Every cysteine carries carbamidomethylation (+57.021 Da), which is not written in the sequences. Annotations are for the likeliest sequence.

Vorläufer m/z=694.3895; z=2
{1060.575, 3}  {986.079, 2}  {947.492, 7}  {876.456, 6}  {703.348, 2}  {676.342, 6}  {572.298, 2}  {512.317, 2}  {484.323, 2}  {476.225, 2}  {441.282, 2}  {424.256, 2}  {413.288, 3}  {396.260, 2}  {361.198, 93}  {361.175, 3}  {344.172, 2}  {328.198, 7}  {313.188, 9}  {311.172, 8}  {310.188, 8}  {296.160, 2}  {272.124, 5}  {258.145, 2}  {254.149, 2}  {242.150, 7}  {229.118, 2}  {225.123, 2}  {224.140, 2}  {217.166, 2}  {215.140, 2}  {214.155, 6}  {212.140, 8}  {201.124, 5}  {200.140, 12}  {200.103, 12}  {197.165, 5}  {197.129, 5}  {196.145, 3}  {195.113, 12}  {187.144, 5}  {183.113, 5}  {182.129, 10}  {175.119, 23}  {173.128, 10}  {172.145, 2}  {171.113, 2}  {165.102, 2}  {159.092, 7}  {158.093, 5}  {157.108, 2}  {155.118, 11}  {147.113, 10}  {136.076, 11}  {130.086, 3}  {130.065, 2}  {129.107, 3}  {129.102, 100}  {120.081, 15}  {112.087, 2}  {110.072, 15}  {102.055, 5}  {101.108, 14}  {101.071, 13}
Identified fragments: 101.07 Q immonium; 101.11 a1; 112.09 R-NH3 immonium; 157.11 y1-H2O; 158.09 y1-NH3; 159.09 W immonium; 172.15 a2; 173.13 internal SL-CO; 175.12 y1; 182.13 b2-H2O; 183.11 b2-NH3; 200.10 internal AQ; 200.14 b2; 201.12 internal SL; 214.16 internal QL-CO; 229.12 internal LD; 242.15 internal QL; 310.19 b3-H2O; 311.17 b3-NH3; 313.19 internal AQL; 328.20 b3; 344.17 y2-NH3; 361.20 y2; 413.29 a4; 424.26 b4-NH3; 441.28 b4; 476.23 y3; 484.32 a5; 512.32 b5; 676.34 y5; 876.46 y7; 947.49 y8; 1060.58 y9
Peptide: KAQLASLSLDWR (almost certain)
Modified residues: none | Molecular formula: C62H102N18O18 | Calculated mass: 1386.7619 Da | Precursor mass error: +1.8 ppm | Matched intensity: 55% | Bond coverage: 8 of 11 | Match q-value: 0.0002 | Order not shown by the fragments: K1-A2, S6-L7, S8-L9

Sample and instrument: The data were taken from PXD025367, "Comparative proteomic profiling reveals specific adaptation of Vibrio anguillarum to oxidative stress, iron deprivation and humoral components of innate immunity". Sample from Vibrio anguillarum. Protein cleavage by trypsin. Setup: Q Exactive, HCD.